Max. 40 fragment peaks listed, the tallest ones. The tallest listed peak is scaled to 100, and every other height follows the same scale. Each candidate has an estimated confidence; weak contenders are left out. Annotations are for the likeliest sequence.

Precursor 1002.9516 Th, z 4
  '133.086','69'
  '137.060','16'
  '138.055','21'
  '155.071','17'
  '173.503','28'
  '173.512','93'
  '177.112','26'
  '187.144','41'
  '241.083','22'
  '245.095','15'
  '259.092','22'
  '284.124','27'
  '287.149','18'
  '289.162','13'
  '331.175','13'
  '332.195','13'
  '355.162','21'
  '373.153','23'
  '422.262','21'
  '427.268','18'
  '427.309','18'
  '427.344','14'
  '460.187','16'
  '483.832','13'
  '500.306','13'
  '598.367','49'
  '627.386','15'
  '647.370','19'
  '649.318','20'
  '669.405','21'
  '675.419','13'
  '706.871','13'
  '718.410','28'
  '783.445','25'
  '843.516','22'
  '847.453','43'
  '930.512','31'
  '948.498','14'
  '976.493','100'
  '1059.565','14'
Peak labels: y2 +NR 289.162 | y5 +PVI 598.367 | y6 +A 669.405 | y7 +N 783.445 | y8 +F 930.512 | y14++ 706.871 | b3 +(+229.16)-GVN 500.306 | b4 +F 647.370 | b5 +A 718.410 | b6 +E 847.453 | b7 +E 976.493 | a7 948.498 | internal PAD 284.124 | internal APAD 355.162 | internal PM(+15.99)Q 373.153 | internal PM(+15.99)QS 460.187
Candidate: (+229.16)-GVNFAEEPM(+15.99)QSDSEDGEEEEAAPADAGAFNAPVINR 0.90
PTMs: a TMT 6/10/11-plex tag on the N-terminus and oxidation on M9
Elemental formula: C165[13C]4H255N44[15N]O66S
Precursor error: -0.8 ppm
Matched intensity: 44%
Backbone bonds with an ion: 11 of 35
Neutral mass: 4007.777 Da
Order not shown by the fragments: G1-N3, P8-A22, P23-A28, P32-I34, N35-R36

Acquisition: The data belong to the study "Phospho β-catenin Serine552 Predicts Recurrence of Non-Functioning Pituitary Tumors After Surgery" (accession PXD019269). Taxonomy: Homo sapiens. The proteins were cleaved with trypsin. Fragmentation by HCD; spectra measured on LTQ Orbitrap.